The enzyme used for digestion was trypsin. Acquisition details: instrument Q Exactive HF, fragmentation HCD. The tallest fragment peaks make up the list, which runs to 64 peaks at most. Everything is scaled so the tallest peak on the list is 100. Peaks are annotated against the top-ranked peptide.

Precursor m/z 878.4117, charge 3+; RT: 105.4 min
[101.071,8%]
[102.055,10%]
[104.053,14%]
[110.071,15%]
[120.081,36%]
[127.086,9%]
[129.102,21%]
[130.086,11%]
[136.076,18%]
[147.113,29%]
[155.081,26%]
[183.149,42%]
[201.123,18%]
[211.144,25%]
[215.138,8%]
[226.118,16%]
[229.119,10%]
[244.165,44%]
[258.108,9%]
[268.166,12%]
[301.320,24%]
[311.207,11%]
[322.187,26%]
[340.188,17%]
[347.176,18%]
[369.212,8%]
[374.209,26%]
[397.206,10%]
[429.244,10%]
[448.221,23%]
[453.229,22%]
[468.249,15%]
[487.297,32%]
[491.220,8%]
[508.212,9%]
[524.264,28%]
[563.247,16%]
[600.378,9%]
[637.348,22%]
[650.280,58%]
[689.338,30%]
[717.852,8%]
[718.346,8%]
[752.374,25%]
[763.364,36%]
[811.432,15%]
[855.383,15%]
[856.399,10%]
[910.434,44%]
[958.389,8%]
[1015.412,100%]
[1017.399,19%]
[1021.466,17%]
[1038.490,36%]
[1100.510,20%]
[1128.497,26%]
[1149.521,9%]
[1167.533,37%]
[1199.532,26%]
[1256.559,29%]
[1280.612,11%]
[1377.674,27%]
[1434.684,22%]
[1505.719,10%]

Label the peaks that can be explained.
101.071 -> immonium Q; 102.055 -> immonium E; 104.053 -> immonium M; 110.071 -> immonium H; 120.081 -> immonium F; 127.086 -> internal GP-CO; 129.102 -> y1-H2O; 130.086 -> y1-NH3; 147.113 -> y1; 155.081 -> internal GP; 183.149 -> internal PL-CO; 201.123 -> internal IS; 211.144 -> internal PL; 226.118 -> internal AGP; 229.119 -> internal LD; 244.165 -> y2; 258.108 -> internal EQ; 268.166 -> internal GPL; 322.187 -> b3; 340.188 -> internal PLE; 347.176 -> y3; 397.206 -> internal GPLE; 448.221 -> y4; 453.229 -> b4; 508.212 -> b10^2+; 524.264 -> b5; 563.247 -> y5; 637.348 -> b6; 650.280 -> y6; 689.338 -> y12^2+; 717.852 -> y13^2+; 752.374 -> b7; 763.364 -> y7; 855.383 -> b8; 910.434 -> y8; 958.389 -> b9; 1015.412 -> b10; 1021.466 -> y9-NH3; 1038.490 -> y9; 1100.510 -> a11; 1128.497 -> b11; 1149.521 -> y10-H2O; 1167.533 -> y10; 1199.532 -> b12; 1256.559 -> b13; 1280.612 -> y11; 1377.674 -> y12; 1434.684 -> y13; 1505.719 -> y14

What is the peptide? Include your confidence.
AIHMALDCCGIAGPLEQFISDTCPK
Certainty: 99%

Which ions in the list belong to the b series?
b3, b4, b5, b6, b7, b8, b9, b10, b11, b12 and b13.

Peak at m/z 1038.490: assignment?
Assignment for m/z 1038.490: y9, i.e. the last 9 residues (QFISDTCPK), charge 1+.